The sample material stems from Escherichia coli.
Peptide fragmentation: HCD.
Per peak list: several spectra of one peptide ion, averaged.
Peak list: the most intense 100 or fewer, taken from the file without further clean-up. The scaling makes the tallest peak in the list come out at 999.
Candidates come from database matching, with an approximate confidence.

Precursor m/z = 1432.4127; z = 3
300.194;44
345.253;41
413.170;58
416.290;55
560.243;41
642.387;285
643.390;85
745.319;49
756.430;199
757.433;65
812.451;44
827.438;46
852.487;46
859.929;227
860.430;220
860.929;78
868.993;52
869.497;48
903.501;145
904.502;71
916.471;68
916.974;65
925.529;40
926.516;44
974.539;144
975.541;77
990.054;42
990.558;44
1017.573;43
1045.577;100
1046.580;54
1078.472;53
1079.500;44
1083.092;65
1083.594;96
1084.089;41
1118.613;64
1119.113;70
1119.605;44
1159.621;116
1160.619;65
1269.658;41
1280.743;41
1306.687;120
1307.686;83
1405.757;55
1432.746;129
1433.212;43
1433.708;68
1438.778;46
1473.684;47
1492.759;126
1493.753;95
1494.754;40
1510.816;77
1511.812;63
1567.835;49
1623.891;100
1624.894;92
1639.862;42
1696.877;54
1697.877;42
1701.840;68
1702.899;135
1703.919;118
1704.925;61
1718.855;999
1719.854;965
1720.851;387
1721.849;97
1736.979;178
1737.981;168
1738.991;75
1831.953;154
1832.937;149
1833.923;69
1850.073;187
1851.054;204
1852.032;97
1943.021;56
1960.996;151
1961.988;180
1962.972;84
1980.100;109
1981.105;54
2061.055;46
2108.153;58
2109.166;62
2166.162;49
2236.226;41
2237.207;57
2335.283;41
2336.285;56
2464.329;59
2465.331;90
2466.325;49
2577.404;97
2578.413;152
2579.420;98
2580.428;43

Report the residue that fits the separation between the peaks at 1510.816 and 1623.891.
The residue mass of leucine or isoleucine (L/I) is 113.084, which matches the gap of 113.075.

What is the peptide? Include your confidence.
#1 VSILGGGLAGWLRDDLLLEEGAVELPEGEFNAAFNPEAVVK 99%

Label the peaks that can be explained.
345.253 [y3+] | 416.290 [y4+] | 642.387 [y6+] | 756.430 [y7+] | 903.501 [y8+] | 974.539 [y9+] | 1045.577 [y10+] | 1159.621 [y11+] | 1306.687 [y12+] | 1492.759 [y14+] | 1718.855 [y16+] | 859.929 [y16++] | 1831.953 [y17+] | 916.471 [y17++] | 1960.996 [y18+] | 300.194 [b3+] | 1280.743 [b13+] | 1510.816 [b15+] | 1623.891 [b16+] | 812.451 [b16++] | 1736.979 [b17+] | 868.993 [b17++] | 1850.073 [b18+] | 925.529 [b18++] | 990.054 [b19++] | 2108.153 [b20+] | 1083.092 [b21++] | 2236.226 [b22+] | 1118.613 [b22++] | 2335.283 [b23+] | 2464.329 [b24+] | 2577.404 [b25+] | 1696.877 [b33++] | 1701.840 [y16-NH3+] | 413.170 [PEGE internal] | 560.243 [PEGEF internal] | 643.390 [y6+ iso1] | 757.433 [y7+ iso1] | 860.430 [y16++ iso1] | 860.929 [y16++ iso2] | 869.497 [b17++ iso1] | 904.502 [y8+ iso1] | 916.974 [y17++ iso1] | 975.541 [y9+ iso1] | 990.558 [b19++ iso1] | 1046.580 [y10+ iso1] | 1083.594 [b21++ iso1] | 1084.089 [b21++ iso2] | 1119.113 [b22++ iso1] | 1119.605 [b22++ iso2] | 1160.619 [y11+ iso1] | 1307.686 [y12+ iso1] | 1493.753 [y14+ iso1] | 1494.754 [y14+ iso2] | 1511.812 [b15+ iso1] | 1624.894 [b16+ iso1] | 1719.854 [y16+ iso1] | 1720.851 [y16+ iso2] | 1721.849 [y16+ iso3] | 1737.981 [b17+ iso1] | 1738.991 [b17+ iso2] | 1832.937 [y17+ iso1] | 1833.923 [y17+ iso2] | 1851.054 [b18+ iso1] | 1852.032 [b18+ iso2] | 1961.988 [y18+ iso1] | 1962.972 [y18+ iso2] | 2109.166 [b20+ iso1] | 2237.207 [b22+ iso1] | 2336.285 [b23+ iso1] | 2465.331 [b24+ iso1] | 2466.325 [b24+ iso2] | 2578.413 [b25+ iso1] | 2579.420 [b25+ iso2] | 2580.428 [b25+ iso3]

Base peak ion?
That's y16+ at m/z 1718.855, in other words the last 16 residues (PEGEFNAAFNPEAVVK), charge 1+.

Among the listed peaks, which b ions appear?
b3, b13, b15, b16, b17, b18, b19, b20, b21, b22, b23, b24, b25 and b33.

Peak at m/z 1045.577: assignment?
The peak at m/z 1045.577 is y10+: the last 10 residues (AAFNPEAVVK), charge 1+.

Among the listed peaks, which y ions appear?
y3, y4, y6, y7, y8, y9, y10, y11, y12, y14, y16, y17 and y18.